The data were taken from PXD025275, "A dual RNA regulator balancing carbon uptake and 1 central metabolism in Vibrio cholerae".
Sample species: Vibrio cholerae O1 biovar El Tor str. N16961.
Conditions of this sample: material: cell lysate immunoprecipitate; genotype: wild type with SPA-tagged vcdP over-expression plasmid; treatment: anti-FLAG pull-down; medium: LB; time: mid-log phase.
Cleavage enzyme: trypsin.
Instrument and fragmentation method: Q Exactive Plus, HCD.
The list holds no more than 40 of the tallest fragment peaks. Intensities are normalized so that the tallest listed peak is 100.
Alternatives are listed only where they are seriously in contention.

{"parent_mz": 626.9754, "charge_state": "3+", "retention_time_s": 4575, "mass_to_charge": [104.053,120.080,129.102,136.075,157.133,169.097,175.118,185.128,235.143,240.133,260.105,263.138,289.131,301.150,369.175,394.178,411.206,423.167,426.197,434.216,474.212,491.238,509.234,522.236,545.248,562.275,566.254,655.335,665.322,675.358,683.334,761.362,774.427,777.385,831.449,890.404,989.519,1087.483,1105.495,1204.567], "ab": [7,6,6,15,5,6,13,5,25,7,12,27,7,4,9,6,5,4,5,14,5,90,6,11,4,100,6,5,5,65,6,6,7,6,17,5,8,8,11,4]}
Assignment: VYMQPAAEGTGVIAGGAMR
Confidence: high
Mods: none
Elemental formula: C80H131N23O25S2
Monoisotopic mass: 1877.9128 Da
Share of listed intensity explained: 90%
Bond coverage: 12 of 18
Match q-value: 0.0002
Order not shown by the fragments: V1-Y2, P5-A7, G9-T10, G16-M18
Marked peaks: 175.118: y1 +R, 434.216: y4 +GAM, 491.238: y5 +G, 562.275: y6 +A, 675.358: y7 +I, 774.427: y8 +V, 831.449: y9 +G, 989.519: y11 +GT, 263.138: b2 +VY, 394.178: b3 +M, 522.236: b4 +Q, 761.362: b7 +PAA, 890.404: b8 +E, 1105.495: b11 +GTG, 1204.567: b12 +V, 289.131: y2-NH3, 474.212: y5-NH3, 545.248: y6-NH3, 1087.483: b11-H2O, 235.143: a2, 157.133: IA-CO internal, 169.097: PA internal, 185.128: IA internal, 240.133: PAA internal, 260.105: MQ internal, 369.175: PAAE internal, 423.167: YMQ internal, 426.197: PAAEG internal, 104.053: imm. M, 136.075: imm. Y